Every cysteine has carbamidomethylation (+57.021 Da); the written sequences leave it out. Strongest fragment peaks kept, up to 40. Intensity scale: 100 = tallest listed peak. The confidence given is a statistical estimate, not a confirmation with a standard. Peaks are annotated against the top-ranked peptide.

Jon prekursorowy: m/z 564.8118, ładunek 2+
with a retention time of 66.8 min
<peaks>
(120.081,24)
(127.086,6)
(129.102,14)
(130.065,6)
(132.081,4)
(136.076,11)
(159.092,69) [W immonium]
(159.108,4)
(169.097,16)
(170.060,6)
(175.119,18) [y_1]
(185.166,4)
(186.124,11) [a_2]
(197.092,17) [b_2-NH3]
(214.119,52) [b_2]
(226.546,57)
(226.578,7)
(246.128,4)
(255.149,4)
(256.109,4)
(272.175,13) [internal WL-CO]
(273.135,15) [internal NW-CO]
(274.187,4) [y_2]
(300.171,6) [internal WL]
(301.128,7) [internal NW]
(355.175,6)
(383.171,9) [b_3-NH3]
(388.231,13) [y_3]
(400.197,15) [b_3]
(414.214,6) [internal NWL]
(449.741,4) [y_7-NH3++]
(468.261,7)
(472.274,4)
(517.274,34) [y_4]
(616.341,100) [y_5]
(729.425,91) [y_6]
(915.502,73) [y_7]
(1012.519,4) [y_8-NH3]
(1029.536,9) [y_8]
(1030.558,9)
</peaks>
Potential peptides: {"VNWLVENVR": "99%"}
Modifications: none
Formula: C51H81N15O14
Mass error: +0.3 ppm
Matched intensity: 74%
Protein match: DNA-directed RNA polymerase subunit alpha (rpoA, A0ABX5QRN4)
Residues: 181-189
Organism: Fervidobacterium changbaicum

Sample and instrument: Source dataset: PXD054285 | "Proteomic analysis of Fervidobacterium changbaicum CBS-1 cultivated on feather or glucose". Species sampled: Fervidobacterium changbaicum. Comparative shotgun proteomics of the thermophilic bacterium Fervidobacterium changbaicum CBS-1 grown anaerobically on chicken feather or glucose as sole carbon source. Cellular proteome and exoproteome were analysed to find enzymes involved in feather keratin degradation. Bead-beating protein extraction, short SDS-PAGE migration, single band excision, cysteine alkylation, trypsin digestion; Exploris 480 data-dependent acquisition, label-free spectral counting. Recorded for this sample: strain: CBS-1; genome: CP026721. Digestion: trypsin. Analysis was carried out on Orbitrap Exploris 480.